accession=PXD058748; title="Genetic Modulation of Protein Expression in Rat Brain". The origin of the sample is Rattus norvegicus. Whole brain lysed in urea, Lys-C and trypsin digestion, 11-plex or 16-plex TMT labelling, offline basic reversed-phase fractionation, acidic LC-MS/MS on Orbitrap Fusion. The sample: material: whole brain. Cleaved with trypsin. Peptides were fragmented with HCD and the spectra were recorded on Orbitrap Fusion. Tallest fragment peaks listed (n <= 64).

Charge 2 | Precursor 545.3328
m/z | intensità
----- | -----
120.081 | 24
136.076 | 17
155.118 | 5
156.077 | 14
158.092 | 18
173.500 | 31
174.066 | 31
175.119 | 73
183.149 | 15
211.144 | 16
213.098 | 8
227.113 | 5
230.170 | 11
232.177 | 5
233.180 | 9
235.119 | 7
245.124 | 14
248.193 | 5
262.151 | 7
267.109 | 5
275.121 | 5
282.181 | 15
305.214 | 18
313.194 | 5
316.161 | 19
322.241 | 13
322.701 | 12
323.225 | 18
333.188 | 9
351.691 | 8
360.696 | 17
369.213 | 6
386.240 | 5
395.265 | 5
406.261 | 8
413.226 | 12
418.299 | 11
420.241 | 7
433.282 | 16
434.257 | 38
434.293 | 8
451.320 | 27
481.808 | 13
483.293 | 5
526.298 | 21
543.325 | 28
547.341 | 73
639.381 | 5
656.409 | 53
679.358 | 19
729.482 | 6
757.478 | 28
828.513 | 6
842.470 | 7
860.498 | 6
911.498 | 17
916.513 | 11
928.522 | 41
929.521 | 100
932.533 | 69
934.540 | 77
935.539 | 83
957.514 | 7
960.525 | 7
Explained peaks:
ion	m/z
y1+ +R	175.119
y2+ +S	262.151
y3+ +A	333.188
y5+ +PL	543.325
y6+ +L	656.409
b1+ +[+304.2071]-E	434.257
b2+ +L	547.341
b4+ +PL	757.478
b5+ +A	828.513
y1-NH3+	158.092
y2-NH3+	245.124
y3-NH3+	316.161
y5-NH3+	526.298
y6-NH3+	639.381
a1+	406.261
a4+	729.482
PLA internal	282.181
PLAS internal	369.213
LPLA internal	395.265
tag ion	305.214
Assignment: [+304.2071]-ELPLASR
Assignment confidence: 0.95
Also possible: none in contention
Modified residues: a TMTpro tag on the N-terminus
Elemental formula: C42[13C]7H85N11[15N]2O14
Calculated monoisotopic mass: 1088.6514 Da
Cleavages seen: 5 of 6
Protein match: ATP-dependent RNA helicase SUPV3L1, mitochondrial (Supv3l1, Q5EBA1)
Species: Rattus norvegicus
Measured neutral mass: 1088.651 Da